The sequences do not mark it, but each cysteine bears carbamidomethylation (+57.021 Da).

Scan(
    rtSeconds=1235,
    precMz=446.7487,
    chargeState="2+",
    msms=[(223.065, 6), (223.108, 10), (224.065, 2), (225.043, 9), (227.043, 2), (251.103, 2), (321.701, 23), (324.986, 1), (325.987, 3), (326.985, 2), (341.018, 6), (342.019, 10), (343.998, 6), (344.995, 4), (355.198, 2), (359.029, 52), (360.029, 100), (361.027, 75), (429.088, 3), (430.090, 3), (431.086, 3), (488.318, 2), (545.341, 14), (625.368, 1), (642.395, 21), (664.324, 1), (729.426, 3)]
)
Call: YSPGK[Lactyl]LR
Estimated probability: 85%
Alternative assignments: none of these (prob. 15%)
Elemental formula: C40H65N11O12 | Error: +1.6 ppm | Bond coverage: 4 of 6 | Source protein: Matrix-remodeling-associated protein 7 (MXRA7, P84157) | Location: 143-149 | Protein's organism: Homo sapiens | Precursor neutral mass: 891.483 Da | Order not shown by the fragments: K5-R7
Matched peaks: y3 = 488.318 | y4 = 545.341 | y5 = 642.395 | y5++ = 321.701 | y6 = 729.426 | b2 = 251.103 | y5-NH3 = 625.368 | a2 = 223.108 | PGK[Lactyl] internal = 355.198

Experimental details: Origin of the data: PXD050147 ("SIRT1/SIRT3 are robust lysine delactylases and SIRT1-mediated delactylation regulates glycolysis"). Taxon: Homo sapiens. The study asks whether the sirtuins SIRT1 and SIRT3 remove lysine lactylation (Kla) and which proteins they target. Proteins from wild-type, SIRT1 knockout and SIRT3 knockout HepG2 cells were digested, and lactylated or acetylated peptides were enriched with pan-specific antibodies and quantified. Conditions of this sample: strain: HepG2; material: cells; health: hepatoblastoma; genotype: SIRT1 knockout; extract: lysine lactylation peptide enrichment (pan anti-Kla). Proteins were subjected to digestion with trypsin. The fragmentation method was HCD, and the measurements were made on Q Exactive HF.